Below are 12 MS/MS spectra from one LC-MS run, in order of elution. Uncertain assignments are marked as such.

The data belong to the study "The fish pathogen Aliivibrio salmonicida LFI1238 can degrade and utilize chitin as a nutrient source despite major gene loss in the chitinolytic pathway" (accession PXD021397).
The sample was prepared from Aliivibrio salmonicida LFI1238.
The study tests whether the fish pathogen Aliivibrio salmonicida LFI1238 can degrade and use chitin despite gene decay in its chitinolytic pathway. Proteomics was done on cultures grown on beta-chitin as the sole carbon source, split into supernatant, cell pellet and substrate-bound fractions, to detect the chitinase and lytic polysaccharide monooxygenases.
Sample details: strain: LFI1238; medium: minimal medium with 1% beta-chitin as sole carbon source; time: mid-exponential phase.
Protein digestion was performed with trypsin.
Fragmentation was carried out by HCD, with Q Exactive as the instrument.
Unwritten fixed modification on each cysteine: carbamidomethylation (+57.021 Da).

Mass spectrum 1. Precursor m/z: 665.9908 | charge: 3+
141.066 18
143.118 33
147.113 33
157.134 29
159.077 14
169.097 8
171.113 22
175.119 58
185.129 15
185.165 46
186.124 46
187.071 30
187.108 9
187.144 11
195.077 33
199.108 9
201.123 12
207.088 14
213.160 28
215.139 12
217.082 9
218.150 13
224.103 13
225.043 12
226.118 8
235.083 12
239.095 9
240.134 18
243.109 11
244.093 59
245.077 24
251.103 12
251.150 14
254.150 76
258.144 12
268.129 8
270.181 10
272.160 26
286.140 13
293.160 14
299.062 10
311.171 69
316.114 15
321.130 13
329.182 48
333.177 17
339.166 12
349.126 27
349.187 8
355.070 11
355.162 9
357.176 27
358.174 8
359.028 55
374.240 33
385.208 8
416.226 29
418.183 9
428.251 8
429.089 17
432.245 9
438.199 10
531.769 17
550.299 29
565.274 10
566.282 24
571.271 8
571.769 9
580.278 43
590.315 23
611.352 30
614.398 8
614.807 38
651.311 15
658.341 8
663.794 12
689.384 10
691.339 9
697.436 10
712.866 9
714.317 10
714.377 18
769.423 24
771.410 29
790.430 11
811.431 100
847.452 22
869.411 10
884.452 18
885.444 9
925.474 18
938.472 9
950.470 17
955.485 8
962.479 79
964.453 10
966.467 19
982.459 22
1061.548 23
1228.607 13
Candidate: unassigned

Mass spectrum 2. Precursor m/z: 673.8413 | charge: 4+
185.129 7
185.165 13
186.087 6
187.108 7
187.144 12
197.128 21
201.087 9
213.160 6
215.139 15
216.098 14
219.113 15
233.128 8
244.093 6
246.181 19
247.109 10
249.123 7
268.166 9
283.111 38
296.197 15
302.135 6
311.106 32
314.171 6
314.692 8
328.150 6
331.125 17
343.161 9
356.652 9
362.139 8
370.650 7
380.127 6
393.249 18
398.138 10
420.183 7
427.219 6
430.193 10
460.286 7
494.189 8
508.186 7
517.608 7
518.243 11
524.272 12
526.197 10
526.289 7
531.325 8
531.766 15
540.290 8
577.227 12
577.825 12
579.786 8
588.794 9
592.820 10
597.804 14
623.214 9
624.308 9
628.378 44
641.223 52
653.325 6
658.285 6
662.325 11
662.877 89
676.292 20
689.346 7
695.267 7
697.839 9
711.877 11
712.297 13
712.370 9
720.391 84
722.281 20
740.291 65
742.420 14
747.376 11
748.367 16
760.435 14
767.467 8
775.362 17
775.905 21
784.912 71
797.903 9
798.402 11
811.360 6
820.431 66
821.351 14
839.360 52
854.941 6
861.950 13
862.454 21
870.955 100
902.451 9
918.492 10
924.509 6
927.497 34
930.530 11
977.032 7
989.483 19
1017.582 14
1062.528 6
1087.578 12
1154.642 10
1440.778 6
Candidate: no reliable match

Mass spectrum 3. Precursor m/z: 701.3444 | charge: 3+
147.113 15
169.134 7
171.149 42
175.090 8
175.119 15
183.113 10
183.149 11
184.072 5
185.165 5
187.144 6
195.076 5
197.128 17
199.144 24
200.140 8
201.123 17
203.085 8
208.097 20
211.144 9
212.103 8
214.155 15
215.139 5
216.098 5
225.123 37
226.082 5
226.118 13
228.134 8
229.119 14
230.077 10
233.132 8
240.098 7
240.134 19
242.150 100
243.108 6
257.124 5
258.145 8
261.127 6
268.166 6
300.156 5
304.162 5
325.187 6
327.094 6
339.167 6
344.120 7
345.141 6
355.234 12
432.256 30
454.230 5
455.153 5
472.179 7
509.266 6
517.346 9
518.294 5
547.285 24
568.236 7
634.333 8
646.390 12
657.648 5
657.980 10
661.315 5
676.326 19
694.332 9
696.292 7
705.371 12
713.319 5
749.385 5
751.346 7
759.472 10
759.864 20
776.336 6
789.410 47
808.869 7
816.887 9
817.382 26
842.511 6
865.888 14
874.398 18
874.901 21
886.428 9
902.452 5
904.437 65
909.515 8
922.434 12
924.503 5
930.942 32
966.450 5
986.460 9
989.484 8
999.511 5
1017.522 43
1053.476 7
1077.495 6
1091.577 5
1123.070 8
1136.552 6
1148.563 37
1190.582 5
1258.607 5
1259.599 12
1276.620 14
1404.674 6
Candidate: unknown

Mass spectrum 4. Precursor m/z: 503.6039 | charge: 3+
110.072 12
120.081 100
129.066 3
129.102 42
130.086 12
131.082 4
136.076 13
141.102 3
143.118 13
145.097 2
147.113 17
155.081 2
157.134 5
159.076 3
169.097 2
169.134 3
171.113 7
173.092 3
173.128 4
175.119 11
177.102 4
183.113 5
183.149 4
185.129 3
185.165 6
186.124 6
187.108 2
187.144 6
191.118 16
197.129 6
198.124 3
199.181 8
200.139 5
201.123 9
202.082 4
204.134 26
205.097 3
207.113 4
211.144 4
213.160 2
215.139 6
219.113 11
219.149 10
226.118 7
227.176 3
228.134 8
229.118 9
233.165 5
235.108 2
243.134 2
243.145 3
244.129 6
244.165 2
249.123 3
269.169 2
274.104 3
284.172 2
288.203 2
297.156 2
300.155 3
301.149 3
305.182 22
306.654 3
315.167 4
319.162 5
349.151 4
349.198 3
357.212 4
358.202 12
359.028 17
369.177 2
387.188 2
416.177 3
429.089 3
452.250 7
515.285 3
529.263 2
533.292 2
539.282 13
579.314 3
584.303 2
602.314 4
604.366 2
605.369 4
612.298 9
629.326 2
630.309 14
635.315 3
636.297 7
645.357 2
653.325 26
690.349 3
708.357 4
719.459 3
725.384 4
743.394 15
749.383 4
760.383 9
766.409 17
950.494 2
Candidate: no peptide assigned

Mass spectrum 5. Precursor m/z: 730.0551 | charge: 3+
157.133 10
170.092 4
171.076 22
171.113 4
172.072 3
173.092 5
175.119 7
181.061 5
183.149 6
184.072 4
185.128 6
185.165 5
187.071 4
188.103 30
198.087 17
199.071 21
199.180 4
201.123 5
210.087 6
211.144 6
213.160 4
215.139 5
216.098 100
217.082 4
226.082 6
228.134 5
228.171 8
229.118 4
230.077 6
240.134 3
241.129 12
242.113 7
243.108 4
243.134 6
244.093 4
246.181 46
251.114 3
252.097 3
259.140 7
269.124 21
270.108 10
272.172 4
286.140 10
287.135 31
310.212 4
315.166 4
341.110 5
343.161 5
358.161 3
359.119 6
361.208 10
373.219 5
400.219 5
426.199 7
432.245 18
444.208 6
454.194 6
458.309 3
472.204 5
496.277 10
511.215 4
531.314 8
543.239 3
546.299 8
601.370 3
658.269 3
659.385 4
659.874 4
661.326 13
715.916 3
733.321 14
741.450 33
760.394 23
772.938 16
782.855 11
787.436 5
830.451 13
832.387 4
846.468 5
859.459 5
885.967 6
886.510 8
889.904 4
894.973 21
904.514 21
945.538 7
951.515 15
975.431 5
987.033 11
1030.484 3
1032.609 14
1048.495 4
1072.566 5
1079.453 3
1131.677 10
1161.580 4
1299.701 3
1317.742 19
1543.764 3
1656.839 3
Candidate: none found

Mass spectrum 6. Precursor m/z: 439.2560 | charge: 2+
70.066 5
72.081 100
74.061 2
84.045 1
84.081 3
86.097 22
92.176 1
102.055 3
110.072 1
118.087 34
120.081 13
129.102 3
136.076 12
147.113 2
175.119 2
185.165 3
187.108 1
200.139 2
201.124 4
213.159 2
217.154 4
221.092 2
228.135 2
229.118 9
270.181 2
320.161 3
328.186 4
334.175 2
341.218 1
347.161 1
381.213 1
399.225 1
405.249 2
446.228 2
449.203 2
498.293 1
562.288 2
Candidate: VEVLGYVV, probability 65%
Peak annotations:
118.087 y1 +V
217.154 y2 +V
229.118 b2 +VE
328.186 b3 +V
498.293 b5 +LG
201.124 a2
185.165 int(VL-CO)
213.159 int(VL)
221.092 int(GY)
270.181 int(VLG)
320.161 int(GYV)
334.175 int(LGY)
399.225 int(EVLG)
72.081 immonium V
84.045 immonium E-H2O
86.097 immonium L/I
102.055 immonium E
136.076 immonium Y

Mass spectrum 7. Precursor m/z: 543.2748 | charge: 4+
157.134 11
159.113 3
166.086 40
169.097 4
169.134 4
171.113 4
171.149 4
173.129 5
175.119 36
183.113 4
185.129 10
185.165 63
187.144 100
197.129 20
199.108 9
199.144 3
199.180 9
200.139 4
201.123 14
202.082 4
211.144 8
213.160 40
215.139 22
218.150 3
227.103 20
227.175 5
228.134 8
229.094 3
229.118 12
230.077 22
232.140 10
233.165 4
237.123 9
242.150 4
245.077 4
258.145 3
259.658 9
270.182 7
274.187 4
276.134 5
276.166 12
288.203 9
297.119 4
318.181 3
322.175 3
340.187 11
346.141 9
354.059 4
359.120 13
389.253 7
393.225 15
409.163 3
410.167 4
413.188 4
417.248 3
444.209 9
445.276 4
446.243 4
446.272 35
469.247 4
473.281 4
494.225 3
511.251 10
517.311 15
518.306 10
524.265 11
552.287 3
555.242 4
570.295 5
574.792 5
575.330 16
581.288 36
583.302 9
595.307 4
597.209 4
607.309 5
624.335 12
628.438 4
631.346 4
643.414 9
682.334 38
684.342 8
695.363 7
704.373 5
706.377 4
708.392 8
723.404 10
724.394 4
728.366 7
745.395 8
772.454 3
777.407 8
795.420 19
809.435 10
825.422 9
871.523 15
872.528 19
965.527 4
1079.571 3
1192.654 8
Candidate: not identified

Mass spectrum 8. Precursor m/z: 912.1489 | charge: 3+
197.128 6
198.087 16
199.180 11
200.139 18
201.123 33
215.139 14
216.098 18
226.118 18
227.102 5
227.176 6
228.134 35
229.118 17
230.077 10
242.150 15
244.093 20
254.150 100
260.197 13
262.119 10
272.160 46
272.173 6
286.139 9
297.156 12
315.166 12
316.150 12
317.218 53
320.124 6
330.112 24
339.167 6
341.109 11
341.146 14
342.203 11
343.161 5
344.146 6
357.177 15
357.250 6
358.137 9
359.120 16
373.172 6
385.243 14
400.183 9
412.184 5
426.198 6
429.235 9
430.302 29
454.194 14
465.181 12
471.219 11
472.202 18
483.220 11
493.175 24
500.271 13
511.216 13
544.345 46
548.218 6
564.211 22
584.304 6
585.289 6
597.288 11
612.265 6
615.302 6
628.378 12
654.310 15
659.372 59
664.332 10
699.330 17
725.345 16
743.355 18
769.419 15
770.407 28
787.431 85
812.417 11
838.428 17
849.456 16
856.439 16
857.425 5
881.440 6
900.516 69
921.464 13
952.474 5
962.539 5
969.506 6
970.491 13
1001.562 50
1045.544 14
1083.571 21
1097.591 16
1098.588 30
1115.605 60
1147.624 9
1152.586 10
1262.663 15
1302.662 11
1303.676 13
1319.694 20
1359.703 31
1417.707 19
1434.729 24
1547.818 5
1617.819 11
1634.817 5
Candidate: not identified

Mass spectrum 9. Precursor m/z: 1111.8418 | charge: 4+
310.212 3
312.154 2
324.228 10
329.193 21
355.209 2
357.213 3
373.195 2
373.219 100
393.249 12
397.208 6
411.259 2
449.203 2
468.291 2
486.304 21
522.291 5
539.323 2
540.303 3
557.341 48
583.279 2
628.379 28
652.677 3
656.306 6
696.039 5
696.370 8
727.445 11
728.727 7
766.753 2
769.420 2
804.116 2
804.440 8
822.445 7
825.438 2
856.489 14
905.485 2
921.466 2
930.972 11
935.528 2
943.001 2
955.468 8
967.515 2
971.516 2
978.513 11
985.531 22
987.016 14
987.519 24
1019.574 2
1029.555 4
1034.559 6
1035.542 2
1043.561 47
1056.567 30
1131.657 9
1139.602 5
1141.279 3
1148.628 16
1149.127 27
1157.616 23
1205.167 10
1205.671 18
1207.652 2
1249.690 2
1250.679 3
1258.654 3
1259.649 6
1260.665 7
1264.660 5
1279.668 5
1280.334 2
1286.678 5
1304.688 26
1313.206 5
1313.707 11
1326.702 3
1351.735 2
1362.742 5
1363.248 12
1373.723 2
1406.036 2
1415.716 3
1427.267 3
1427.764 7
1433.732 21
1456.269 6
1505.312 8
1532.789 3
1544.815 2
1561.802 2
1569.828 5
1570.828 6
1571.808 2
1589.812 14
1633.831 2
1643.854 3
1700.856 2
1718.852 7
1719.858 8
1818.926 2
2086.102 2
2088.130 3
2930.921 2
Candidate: unidentified

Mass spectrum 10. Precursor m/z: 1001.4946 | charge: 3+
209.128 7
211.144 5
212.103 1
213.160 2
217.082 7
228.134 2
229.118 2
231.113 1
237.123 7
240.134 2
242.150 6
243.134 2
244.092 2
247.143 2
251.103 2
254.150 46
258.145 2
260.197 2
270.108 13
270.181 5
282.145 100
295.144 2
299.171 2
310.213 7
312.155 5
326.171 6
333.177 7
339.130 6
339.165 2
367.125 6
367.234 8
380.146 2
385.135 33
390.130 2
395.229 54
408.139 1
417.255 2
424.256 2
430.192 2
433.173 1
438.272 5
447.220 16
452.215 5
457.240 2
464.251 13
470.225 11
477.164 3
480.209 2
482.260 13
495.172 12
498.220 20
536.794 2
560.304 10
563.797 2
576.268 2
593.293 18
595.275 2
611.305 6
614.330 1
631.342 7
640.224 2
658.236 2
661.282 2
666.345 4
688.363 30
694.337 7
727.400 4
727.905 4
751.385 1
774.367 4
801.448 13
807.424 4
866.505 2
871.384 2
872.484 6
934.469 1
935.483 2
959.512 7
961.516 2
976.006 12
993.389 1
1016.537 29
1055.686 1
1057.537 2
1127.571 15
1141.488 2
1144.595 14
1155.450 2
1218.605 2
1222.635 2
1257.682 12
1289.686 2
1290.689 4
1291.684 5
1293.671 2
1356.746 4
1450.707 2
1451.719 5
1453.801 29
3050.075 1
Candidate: no reliable match

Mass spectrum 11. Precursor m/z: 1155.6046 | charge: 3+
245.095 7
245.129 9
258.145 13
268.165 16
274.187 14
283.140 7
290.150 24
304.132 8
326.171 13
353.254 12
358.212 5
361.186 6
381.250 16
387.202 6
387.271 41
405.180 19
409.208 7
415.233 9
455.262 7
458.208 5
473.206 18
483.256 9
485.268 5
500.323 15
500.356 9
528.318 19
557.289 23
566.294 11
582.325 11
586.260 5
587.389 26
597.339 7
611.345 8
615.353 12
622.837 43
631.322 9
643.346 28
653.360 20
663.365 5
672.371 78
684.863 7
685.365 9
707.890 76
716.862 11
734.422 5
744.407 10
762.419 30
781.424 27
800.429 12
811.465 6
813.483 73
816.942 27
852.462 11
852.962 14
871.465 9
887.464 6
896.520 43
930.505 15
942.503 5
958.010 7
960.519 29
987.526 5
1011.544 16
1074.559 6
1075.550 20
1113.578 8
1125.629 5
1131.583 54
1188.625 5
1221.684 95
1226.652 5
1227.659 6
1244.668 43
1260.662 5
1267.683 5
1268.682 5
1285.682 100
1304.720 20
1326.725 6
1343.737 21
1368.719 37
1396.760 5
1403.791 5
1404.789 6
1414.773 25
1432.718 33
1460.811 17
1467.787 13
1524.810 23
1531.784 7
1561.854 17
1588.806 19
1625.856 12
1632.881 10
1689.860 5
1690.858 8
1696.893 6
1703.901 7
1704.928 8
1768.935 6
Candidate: no confident match
Seems to contain ions of: FPLGISFPAGSGLVAFAAATGVM(ox)PLDM(ox)PESILVR (3+), giving b2 245.129, y2 274.187, b3 358.212, y3 387.271, b4 415.233, y4 500.356, b5 528.318, y5 587.389, b6 615.353, b7 762.419, y7 813.483, b9 930.505, y8 960.519, b10 987.526, b11 1074.559, y9 1075.550, b12 1131.583, y10 1188.625, b13 1244.668, y11 1285.682, b14 1343.737, b15 1414.773, y12 1432.718, y13 1531.784, y14 1588.806, b17 1632.881, y15 1689.860

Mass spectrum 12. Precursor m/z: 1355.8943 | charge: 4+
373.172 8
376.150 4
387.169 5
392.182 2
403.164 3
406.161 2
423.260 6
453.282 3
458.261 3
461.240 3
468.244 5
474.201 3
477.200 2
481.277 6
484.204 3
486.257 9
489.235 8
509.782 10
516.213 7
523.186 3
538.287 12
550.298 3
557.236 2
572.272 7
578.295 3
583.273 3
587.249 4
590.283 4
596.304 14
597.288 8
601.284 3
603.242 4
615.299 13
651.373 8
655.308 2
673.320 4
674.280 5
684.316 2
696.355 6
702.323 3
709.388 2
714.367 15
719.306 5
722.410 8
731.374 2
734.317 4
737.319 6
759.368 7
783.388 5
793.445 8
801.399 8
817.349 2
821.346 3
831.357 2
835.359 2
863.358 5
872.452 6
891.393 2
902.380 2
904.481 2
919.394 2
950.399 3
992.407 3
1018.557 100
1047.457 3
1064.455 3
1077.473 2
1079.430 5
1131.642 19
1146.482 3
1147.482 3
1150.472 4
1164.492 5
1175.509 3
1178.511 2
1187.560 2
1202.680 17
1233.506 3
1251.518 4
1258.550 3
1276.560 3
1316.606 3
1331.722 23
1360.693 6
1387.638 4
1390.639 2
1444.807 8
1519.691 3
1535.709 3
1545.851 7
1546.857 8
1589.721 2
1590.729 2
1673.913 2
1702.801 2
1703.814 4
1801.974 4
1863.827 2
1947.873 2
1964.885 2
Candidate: unassigned